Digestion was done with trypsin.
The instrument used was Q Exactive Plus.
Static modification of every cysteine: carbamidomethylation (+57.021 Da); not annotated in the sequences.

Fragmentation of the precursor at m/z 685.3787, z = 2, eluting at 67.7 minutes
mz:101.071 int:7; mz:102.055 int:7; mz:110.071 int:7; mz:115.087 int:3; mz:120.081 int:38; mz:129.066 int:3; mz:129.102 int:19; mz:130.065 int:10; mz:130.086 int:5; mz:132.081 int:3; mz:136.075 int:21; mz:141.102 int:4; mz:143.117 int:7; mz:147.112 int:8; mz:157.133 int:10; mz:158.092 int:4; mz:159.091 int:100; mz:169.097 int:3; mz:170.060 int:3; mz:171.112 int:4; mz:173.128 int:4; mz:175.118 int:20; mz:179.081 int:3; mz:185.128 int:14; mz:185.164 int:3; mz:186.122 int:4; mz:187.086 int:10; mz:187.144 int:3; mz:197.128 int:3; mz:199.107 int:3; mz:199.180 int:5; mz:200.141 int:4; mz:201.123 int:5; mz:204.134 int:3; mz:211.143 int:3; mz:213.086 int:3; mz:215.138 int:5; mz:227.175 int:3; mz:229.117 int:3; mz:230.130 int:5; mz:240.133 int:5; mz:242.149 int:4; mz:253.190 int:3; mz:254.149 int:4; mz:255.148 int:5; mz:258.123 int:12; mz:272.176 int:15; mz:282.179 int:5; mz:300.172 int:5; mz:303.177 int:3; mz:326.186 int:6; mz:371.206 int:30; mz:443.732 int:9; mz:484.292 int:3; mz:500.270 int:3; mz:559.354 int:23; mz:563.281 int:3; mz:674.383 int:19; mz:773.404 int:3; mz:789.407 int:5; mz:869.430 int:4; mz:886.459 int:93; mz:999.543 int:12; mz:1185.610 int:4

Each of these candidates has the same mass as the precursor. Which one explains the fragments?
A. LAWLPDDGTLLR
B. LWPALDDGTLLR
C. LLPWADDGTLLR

Pick A, LAWLPDDGTLLR. The b and y ion matches total 11 for A, 5 for B and 5 for C.

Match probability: 99%
What each peak is: 175.118 y1 +R, 559.354 y5, 674.383 y6 +D, 789.407 y7 +D, 886.459 y8 +P, 443.732 y8(2+), 999.543 y9 +L, 500.270 y9(2+), 185.128 b2 +LA, 371.206 b3 +W, 484.292 b4 +L, 158.092 y1-17, 869.430 y8-17, 157.133 a2, 187.144 TL-28 internal, 197.128 TL-18 internal, 199.180 LL-28 internal, 211.143 LP internal, 213.086 PD internal, 215.138 TL internal, 227.175 LL internal, 258.123 AW internal, 272.176 WL-28 internal, 300.172 WL internal, 159.091 imm W